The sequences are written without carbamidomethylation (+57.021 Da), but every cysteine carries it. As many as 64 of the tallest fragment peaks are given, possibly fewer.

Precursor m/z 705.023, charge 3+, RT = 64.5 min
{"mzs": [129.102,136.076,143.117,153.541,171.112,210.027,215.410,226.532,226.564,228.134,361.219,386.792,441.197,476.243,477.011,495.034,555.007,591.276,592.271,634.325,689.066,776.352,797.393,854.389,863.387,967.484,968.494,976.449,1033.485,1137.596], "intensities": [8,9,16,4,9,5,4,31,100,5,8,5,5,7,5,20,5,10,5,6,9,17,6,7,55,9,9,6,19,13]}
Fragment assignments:
mz,ion
136.076,Y immonium
143.117,a2
171.112,b2
228.134,GIG internal
361.219,y3
476.243,y4
591.276,y5
776.352,y7
797.393,b7
863.387,y8
967.484,b9
968.494,b9 isotope
1033.485,y10
1137.596,b11
Possible peptides:
1. LGKDYYGIGLGISGQDDVSR | 0.99
Mods: none
Measured neutral mass: 2112.047 Da

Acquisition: The sample was taken from Fervidobacterium changbaicum. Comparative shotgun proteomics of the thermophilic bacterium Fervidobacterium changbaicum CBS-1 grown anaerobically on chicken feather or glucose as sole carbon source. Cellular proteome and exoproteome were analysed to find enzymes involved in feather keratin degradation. Recorded for this sample: strain: CBS-1; genome: CP026721. Cleavage enzyme: trypsin. The instrument in this experiment was Orbitrap Exploris 480.